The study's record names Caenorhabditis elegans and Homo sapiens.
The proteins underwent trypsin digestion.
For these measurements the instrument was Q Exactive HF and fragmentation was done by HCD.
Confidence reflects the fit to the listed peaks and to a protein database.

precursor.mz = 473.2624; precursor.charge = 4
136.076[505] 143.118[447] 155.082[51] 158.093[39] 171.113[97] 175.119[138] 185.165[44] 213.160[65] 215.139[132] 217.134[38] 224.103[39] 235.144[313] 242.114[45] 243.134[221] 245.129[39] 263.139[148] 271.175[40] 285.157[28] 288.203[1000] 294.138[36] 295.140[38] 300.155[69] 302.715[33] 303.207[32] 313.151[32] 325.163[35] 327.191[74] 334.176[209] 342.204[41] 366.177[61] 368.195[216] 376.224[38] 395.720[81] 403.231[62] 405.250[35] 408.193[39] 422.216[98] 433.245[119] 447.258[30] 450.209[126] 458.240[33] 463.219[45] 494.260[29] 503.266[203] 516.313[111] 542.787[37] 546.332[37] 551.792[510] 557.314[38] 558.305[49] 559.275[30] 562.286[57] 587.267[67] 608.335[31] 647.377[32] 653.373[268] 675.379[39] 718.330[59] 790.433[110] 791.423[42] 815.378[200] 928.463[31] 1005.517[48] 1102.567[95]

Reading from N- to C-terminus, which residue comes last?
Residue: arginine (R).

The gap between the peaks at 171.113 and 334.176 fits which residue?
The gap comes to 163.063. The residue that fits is tyrosine (Y), residue mass 163.063.

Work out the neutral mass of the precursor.
The m/z less the proton mass (1.00728), all multiplied by 4, is 1889.020 Da.

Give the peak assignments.
imm Y (136.076), a2+ (143.118), internal-PG (155.082), y1-NH3+ (158.093), b2+ (171.113), y1+ (175.119), internal-VL-CO (185.165), internal-VL (213.160), internal-LE-CO (215.139), internal-PGS-H2O (224.103), internal-YV-CO (235.144), internal-PGS (242.114), internal-LE (243.134), internal-YV (263.139), y2-NH3+ (271.175), y2+ (288.203), internal-PGSA (313.151), y5++ (327.191), b3+ (334.176), internal-VLE (342.204), internal-HLD (366.177), y10+++ (368.195), internal-IYV (376.224), y6++ (395.720), y3+ (403.231), a4+ (405.250), b4+ (433.245), internal-PGSAH (450.209), y9-H2O++ (494.260), y9++ (503.266), y4+ (516.313), y10-H2O++ (542.787), b5+ (546.332), y10++ (551.792), internal-PGSAHH (587.267), y11++ (608.335), a6+ (647.377), y5+ (653.373), b6+ (675.379), y6+ (790.433), y9+ (1005.517), y10+ (1102.567)

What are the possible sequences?
GIYVLEIPGSAHHLDLR
Confidence: 99%